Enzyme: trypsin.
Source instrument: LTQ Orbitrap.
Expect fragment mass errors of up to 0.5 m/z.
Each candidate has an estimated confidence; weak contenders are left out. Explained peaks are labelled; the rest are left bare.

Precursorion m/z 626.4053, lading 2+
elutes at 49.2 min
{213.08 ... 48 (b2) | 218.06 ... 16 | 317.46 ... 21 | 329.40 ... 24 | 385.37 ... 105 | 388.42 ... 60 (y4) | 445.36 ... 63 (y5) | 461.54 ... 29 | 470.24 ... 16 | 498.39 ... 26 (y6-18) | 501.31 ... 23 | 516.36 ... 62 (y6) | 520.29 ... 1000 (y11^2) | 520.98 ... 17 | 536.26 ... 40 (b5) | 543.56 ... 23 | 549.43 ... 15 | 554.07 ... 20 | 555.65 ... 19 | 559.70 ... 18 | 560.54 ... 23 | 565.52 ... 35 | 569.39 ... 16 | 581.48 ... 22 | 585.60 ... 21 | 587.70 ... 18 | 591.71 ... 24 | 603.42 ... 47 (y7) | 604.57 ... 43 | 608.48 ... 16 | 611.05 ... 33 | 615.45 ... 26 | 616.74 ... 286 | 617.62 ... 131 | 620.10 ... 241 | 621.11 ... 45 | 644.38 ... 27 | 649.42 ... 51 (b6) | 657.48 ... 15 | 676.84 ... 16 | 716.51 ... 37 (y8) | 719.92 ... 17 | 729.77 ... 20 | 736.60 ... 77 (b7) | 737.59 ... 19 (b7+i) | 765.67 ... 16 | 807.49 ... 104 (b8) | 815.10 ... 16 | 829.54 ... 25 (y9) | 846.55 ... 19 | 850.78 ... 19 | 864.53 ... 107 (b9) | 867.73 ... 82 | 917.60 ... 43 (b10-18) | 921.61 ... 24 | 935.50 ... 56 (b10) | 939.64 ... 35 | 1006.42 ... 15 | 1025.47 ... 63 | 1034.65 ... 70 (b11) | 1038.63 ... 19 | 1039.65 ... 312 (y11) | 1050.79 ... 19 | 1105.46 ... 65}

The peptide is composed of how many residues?
13 amino acid residues.

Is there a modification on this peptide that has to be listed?
Modifications to report: none.

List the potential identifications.
LVPLLISAGAVAK
ID confidence: confident, 99%

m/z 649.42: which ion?
You are looking at b6 at m/z 649.42, which corresponds to the first 6 residues (LVPLLI), charge 1+.